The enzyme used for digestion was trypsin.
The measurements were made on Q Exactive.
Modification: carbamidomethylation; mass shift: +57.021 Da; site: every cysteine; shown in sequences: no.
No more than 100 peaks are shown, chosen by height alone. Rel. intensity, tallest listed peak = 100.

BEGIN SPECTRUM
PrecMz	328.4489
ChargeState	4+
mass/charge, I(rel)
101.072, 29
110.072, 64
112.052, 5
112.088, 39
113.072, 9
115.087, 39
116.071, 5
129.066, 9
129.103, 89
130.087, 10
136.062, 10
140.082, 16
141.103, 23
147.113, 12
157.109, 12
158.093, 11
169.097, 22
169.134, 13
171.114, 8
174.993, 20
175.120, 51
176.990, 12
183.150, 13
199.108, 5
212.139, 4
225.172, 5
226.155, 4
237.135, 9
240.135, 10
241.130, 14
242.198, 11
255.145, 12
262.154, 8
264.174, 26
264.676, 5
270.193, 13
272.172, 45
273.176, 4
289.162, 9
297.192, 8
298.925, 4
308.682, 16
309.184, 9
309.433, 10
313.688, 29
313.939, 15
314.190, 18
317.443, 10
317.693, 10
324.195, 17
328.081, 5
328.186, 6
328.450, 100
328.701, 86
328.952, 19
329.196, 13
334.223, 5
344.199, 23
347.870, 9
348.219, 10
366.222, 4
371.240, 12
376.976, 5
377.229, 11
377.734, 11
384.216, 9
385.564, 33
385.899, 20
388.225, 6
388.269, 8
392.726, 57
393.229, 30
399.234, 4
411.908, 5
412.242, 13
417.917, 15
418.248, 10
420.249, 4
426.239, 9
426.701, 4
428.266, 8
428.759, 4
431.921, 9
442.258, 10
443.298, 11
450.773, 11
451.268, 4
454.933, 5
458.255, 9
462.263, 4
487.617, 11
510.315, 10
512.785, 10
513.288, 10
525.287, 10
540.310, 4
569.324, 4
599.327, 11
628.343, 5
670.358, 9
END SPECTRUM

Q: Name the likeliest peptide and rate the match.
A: RITRPASTRPR (confidence 0.99)

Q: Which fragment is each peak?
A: Imm-R-NH3 at 112.088, y1-H2O at 157.109, y1-NH3 at 158.093, y1 at 175.120, a2 at 242.198, y2-NH3 at 255.145, y7+++ at 262.154, b4++ at 264.174, b4++ 13C at 264.676, b2 at 270.193, y2 at 272.172, y2 13C at 273.176, y5++ at 308.682, y5++ 13C at 309.184, prec-NH3++++ at 324.195, prec++++ at 328.450, prec++++ 13C at 328.701, prec++++ 13C2 at 328.952, y6++ at 344.199, y9+++ at 347.870, b6++ at 348.219, b3 at 371.240, y7-NH3++ at 384.216, y10+++ at 385.564, y10+++ 13C at 385.899, y7++ at 392.726, y7++ 13C at 393.229, y3 at 428.266, b8++ at 442.258, y8-NH3++ at 462.263, b4-NH3 at 510.315, y9-NH3++ at 512.785, y9-NH3++ 13C at 513.288, y10-NH3++ at 569.324, y5-NH3 at 599.327, y6-NH3 at 670.358

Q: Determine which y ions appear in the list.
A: y1, y2, y3, y5, y6, y7, y9 and y10.

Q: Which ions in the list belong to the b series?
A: b2, b3, b4, b6 and b8.